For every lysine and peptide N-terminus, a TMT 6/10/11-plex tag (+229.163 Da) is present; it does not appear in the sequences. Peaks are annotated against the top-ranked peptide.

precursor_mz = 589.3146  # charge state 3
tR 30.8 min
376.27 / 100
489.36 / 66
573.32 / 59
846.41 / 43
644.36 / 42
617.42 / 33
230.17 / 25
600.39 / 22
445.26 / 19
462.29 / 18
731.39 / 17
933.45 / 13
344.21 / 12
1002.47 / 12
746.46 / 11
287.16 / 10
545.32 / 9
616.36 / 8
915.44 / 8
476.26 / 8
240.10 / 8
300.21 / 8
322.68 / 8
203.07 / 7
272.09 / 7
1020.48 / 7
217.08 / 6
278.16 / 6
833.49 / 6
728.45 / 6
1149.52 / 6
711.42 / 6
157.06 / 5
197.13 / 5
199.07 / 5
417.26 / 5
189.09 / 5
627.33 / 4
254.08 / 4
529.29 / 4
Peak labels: y1+ +K = 376.27 | y2+ +L = 489.36 | y3+ +Q = 617.42 | y4+ +E = 746.46 | y5+ +S = 833.49 | b1+ +N = 344.21 | b2+ +T = 445.26 | b3+ +Q = 573.32 | b4+ +A = 644.36 | b5+ +S = 731.39 | b6+ +D = 846.41 | b7+ +S = 933.45 | b8+ +S = 1020.48 | b9+ +E = 1149.52 | y3-NH3+ = 600.39 | y4-H2O+ = 728.45 | b4-NH3+ = 627.33 | b7-H2O+ = 915.44 | b8-H2O+ = 1002.47 | a2+ = 417.26 | a3+ = 545.32 | a4+ = 616.36 | internal SE-CO = 189.09 | internal SE-H2O = 199.07 | internal SD = 203.07 | internal SE = 217.08 | intact tag = 230.17
Proposed sequence: NTQASDSSEQLK (secure, 99%)
Modified residues: only the fixed ones | Monoisotopic mass: 1764.9260 Da | Precursor mass error: -2.3 ppm | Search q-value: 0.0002 | Organism: Drosophila melanogaster | Neutral mass: 1764.922 Da | Residues the ladder does not order: none

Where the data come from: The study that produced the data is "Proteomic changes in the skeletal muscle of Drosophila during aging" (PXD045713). The sample comes from Drosophila melanogaster. Digestion of the proteins employed trypsin. The instrument was Orbitrap Fusion, and the fragmentation method was HCD.